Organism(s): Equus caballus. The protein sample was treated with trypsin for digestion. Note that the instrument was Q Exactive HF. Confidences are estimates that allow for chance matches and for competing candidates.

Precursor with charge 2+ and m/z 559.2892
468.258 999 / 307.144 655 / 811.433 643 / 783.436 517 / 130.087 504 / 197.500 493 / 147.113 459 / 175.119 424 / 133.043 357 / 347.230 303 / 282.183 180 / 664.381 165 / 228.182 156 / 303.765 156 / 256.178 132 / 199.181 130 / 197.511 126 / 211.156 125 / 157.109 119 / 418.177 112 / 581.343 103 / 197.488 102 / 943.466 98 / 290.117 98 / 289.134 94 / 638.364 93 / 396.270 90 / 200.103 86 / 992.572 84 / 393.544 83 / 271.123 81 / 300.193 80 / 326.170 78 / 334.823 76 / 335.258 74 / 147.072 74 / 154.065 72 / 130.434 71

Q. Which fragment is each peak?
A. 147.11 [y1 +K], 307.14 [y2 +C(+57.02)], 256.18 [b2 +RV], 468.26 [b4 +PD], 581.34 [b5 +I], 811.43 [b7 +TE], 130.09 [y1-NH3], 289.13 [y2-H2O], 290.12 [y2-NH3], 418.18 [y3-H2O], 943.47 [y8-H2O], 664.38 [b6-H2O], 228.18 [a2], 783.44 [a7], 326.17 [internal PDI], 133.04 [immonium C(cam)]

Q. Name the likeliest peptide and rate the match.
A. RVPDITEC(+57.02)K (near certain)

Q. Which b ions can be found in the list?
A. b2, b4, b5 and b7.